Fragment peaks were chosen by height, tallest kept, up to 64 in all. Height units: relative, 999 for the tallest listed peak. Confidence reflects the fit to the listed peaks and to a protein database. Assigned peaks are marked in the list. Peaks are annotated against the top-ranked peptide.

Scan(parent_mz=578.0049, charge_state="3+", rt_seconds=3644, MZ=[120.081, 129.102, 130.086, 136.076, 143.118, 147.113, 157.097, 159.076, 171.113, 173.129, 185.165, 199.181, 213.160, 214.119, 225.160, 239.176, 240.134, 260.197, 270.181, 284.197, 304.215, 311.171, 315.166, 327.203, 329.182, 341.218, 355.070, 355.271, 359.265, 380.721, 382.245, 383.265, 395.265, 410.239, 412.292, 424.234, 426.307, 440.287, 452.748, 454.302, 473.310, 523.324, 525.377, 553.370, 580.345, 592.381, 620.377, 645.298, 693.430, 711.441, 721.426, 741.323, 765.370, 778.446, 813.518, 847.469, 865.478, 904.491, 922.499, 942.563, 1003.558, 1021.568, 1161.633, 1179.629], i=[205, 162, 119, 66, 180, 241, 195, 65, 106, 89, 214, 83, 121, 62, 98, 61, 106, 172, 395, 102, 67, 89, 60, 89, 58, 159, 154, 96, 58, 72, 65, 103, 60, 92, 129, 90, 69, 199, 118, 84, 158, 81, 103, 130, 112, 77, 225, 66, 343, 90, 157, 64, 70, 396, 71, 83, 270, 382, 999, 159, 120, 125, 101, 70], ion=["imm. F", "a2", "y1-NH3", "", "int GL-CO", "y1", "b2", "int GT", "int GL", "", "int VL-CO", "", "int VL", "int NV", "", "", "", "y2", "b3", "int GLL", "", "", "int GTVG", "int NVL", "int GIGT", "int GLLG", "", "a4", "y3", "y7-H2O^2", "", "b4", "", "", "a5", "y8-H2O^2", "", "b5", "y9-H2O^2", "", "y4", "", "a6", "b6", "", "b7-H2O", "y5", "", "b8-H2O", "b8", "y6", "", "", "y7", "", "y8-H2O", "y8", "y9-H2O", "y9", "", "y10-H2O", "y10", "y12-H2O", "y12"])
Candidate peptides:
* VGLLGIGTVGSGTFNVLK	confident
Calculated mass: 1730.9931 Da | Precursor error: -0.1 ppm | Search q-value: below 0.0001 | Protein: Homoserine dehydrogenase (thrA, Q0K9F8) | Protein's organism: Cupriavidus necator | Observed mass: 1730.993 Da | Stretches of unproven order: V1-G2, G7-T8

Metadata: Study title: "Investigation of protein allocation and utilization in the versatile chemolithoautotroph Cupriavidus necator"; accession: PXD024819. Derived from Cupriavidus necator H16. The sample: strain: H16 (DSM 428); genome: GCA_000009285.2; material: whole cells; setting: chemostat steady state; medium: minimal medium, ammonium limitation (fructose carbon source); dilution rate: 0.20 per hour. The peptides come from proteins digested with trypsin. MS2 spectra: HCD, acquired on Q Exactive HF.